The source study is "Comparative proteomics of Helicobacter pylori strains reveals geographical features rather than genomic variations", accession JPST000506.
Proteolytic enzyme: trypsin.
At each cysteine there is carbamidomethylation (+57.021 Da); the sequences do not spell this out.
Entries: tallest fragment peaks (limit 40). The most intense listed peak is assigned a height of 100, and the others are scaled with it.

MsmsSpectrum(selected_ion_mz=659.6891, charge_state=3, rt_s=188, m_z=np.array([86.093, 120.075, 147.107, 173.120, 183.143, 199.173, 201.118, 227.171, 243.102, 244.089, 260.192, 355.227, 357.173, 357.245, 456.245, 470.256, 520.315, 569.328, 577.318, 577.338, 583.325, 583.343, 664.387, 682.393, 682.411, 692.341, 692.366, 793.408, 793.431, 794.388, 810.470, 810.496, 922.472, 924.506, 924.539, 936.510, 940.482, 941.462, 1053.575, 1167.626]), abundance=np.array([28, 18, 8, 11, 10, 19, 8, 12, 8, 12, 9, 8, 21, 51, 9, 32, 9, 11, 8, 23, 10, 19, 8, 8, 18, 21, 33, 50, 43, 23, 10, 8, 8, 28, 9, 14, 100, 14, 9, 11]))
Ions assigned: 227.171 b(2), 260.192 y(2), 357.173 internal IQD, 357.245 y(3), 456.245 internal QDLV, 470.256 b(4), 520.315 y(4), 577.338 y(5), 583.343 b(5), 682.411 b(6), 692.366 y(6), 793.408 y(7), 793.431 b(7)-NH3, 810.470 b(7), 922.472 y(8)-H2O, 924.506 b(8), 940.482 y(8), 1053.575 y(9), 1167.626 y(10)
Top hit: IIQDLVQNIFTN[Deamidated]GYPLK - firm
Modifications: deamidation on N12
Molecular formula: C92H145N21O27
Monoisotopic mass: 1976.0619 Da
Precursor error: -8.3 ppm
Explained intensity: 65%
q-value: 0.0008